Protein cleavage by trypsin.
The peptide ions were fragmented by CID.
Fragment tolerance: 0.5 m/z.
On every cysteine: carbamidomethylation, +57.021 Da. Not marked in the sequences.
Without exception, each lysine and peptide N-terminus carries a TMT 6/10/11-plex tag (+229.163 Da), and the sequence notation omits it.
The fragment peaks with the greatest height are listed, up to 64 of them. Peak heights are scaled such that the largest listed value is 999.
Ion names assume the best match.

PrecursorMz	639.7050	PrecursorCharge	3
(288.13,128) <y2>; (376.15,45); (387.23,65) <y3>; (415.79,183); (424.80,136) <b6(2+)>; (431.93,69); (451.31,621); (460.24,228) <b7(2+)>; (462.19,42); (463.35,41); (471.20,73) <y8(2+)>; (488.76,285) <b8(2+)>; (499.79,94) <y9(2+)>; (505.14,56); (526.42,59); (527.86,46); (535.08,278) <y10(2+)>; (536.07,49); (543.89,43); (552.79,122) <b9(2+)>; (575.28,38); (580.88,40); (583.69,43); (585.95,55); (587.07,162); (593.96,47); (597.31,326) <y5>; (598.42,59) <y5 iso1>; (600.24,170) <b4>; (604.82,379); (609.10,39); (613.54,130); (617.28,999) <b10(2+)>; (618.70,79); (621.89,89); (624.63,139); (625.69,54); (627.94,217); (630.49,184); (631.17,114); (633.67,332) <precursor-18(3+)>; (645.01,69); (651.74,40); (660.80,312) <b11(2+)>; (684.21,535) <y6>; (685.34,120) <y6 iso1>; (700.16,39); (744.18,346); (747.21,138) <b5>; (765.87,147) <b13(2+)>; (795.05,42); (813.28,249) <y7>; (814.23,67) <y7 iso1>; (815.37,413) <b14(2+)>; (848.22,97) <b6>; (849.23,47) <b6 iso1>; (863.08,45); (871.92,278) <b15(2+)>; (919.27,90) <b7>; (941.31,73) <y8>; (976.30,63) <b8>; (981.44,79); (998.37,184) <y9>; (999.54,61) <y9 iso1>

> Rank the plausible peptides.
SVAIFTAGQESPIVLR (confident, 99%)

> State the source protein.
E3 ubiquitin-protein ligase UBR5 (Ubr5, Q80TP3), residues 792 to 807.

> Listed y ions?
y2, y3, y5, y6, y7, y8, y9 and y10.

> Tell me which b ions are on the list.
b4, b5, b6, b7, b8, b9, b10, b11, b13, b14 and b15.

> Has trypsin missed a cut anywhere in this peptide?
No site was missed.